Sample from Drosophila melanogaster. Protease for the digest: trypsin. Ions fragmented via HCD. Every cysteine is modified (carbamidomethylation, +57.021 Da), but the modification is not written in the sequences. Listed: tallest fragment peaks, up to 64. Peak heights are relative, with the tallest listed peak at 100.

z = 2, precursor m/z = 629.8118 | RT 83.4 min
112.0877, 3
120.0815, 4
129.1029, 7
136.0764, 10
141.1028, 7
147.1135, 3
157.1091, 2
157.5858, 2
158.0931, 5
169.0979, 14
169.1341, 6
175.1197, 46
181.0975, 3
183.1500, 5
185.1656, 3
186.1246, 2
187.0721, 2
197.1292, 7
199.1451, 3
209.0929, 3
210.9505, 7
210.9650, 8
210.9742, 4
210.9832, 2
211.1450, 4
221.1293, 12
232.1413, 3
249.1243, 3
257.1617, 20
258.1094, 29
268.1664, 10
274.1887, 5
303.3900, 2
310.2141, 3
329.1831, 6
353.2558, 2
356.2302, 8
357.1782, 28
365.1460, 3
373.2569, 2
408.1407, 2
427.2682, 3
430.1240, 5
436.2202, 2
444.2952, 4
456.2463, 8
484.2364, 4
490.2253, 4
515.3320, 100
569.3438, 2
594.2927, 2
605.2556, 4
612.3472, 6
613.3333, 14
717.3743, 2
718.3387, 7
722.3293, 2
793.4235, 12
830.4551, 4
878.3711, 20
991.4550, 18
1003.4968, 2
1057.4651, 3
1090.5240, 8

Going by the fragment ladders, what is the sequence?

The precursor is at m/z 629.8118, its charge is 2+, and its neutral mass is 1257.609 Da.

Reading the y ions from the C-terminus, with water plus a proton (19.018) as the start:
y1 175.1197: +156.1019 = R
y2 232.1413: +57.0216 = G
y4 490.2253: +258.0840 = possibly E + E
y5 605.2556: +115.0303 = D
y6 718.3387: +113.0831 = L/I
y7 878.3711: +160.0324 = C(+57.02)
y8 991.4550: +113.0839 = L/I
y9 1090.5240: +99.0690 = V
MH+ exceeds the last y ion by 168.09, corresponding to a gap (could be A + P, in either order)

In the b series, reading runs from the N-terminus and begins at a proton (1.007):
b2 169.0979: +168.0906 = a gap (could be A + P, in either order)
b3 268.1664: +99.0685 = V

Putting the steps together: [168.0906 Da]VLCLD[258.0840 Da]GR. This is not a full sequence. Each L may be isoleucine.

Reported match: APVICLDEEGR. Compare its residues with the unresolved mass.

168.0906 = AP (calculated 168.090)
258.0840 = EE (calculated 258.085)
The peptide's calculated mass is 1257.602 Da.

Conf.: 99%
Peak annotations: y(1) at 175.1197; y(7) at 878.3711; y(8) at 991.4550; b(2) at 169.0979; b(3) at 268.1664; y(9) at 1090.5240; a(2) at 141.1028; y(6) at 718.3387; y(1)-NH3 at 158.0931; y(4) at 490.2253; y(5) at 605.2556; y(2) at 232.1413; internal PVI at 310.2141; immonium R-NH3 at 112.0877; y(10)²⁺ at 594.2927; y(1)-H2O at 157.1091